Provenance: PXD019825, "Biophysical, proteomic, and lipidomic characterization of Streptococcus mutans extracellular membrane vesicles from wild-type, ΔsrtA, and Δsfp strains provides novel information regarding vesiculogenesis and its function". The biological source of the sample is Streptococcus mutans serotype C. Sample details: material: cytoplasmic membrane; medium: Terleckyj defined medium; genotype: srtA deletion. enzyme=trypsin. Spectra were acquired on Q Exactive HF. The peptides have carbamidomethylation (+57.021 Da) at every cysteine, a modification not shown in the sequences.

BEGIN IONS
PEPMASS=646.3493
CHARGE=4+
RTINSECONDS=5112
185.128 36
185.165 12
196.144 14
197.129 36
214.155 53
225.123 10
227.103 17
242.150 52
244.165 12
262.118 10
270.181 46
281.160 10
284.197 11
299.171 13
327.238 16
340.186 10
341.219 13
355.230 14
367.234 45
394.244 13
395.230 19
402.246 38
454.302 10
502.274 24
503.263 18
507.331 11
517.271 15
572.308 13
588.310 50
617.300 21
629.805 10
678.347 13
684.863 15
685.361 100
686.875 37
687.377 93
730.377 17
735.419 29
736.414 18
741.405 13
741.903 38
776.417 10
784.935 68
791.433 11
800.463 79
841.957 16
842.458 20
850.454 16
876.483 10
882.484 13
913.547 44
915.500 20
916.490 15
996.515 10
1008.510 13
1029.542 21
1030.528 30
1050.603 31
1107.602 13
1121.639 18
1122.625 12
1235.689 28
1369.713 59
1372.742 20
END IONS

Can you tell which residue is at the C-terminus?
Arginine (R)

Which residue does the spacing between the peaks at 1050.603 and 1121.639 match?
The separation is 71.036, consistent with alanine (A) at residue mass 71.037.

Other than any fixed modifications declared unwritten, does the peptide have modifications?
No, nothing to report.

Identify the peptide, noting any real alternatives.
QIGILGGNFNPVHNAHLLVADQVR (prob. 90%)

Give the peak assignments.
internal PV (197.129), a2 (214.155), b2-NH3 (225.123), b2 (242.150), internal NF (262.118), b3-H2O (281.160), internal IGI (284.197), b3 (299.171), internal GILG (341.219), b4-H2O (394.244), b4-NH3 (395.230), y3 (402.246), b5-H2O (507.331), y4 (517.271), y5 (588.310), y12^2 (686.875), y6 (687.377), b8-H2O (735.419), y13^2 (736.414), y14-NH3^2 (776.417), y14^2 (784.935), y7 (800.463), y15^2 (841.957), y15^2 iso1 (842.458), b9-H2O (882.484), y8 (913.547), y19^2 (1029.542), y9 (1050.603), y10 (1121.639), y11 (1235.689), y12 (1372.742)
Likely interfering peptide: AIGLVIPELNGKLDGAAQR, charge 3, m/z 645.71; its peaks: b2 (185.128), b5 (454.302), y5 (502.274), y6 (617.300), y9 (915.500)